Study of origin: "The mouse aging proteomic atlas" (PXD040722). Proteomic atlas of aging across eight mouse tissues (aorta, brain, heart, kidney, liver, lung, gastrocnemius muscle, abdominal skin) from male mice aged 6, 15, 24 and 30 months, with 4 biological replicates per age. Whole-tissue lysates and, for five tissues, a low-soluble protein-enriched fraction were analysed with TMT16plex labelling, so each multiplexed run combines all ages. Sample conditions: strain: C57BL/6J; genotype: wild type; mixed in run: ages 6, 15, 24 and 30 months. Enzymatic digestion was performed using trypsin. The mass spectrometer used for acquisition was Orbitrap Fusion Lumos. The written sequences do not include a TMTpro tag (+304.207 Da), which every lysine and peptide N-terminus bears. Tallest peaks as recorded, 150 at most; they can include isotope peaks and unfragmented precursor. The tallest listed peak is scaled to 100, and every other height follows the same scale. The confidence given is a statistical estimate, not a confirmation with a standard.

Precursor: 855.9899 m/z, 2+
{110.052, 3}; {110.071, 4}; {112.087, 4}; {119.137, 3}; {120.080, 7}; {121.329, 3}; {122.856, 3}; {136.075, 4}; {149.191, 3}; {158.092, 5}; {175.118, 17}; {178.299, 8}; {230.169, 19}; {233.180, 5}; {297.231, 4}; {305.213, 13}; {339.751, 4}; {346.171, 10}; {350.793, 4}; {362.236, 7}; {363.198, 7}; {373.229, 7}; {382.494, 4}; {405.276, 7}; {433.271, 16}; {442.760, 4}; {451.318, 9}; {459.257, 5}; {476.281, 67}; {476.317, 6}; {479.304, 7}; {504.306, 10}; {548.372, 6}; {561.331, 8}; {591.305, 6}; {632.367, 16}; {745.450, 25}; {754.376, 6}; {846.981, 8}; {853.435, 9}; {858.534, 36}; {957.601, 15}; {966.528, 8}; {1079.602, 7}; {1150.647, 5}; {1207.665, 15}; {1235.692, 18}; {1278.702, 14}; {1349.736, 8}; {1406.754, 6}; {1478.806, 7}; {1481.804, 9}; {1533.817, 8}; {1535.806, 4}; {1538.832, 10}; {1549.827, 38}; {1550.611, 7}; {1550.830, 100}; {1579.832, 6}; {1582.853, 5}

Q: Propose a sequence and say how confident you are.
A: GAAGALLVYDITSR - 99%

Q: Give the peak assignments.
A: R-NH3 immonium 112.087; Y immonium 136.075; y_1-NH3 158.092; y_1 175.118; whole tag 305.213; y_3-NH3 346.171; b_1 362.236; y_3 363.198; a_2 405.276; b_2 433.271; y_4-NH3 459.257; y_4 476.281; a_3 476.317; b_3 504.306; b_4 561.331; y_5 591.305; b_5 632.367; b_6 745.450; y_6 754.376; precursor-H2O²⁺ 846.981; y_7 853.435; b_7 858.534; b_8 957.601; y_8 966.528; y_9 1079.602; y_10 1150.647; y_11 1207.665; b_10 1235.692; y_12 1278.702; y_13 1349.736

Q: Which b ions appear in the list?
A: b1, b2, b3, b4, b5, b6, b7, b8 and b10.

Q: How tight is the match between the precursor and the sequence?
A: theoretical_mz=855.9891; error=+0.9 ppm.

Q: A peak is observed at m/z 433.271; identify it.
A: m/z 433.271, ion b_2, the first 2 residues (GA), charge 1+.

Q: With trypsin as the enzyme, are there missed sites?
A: None present.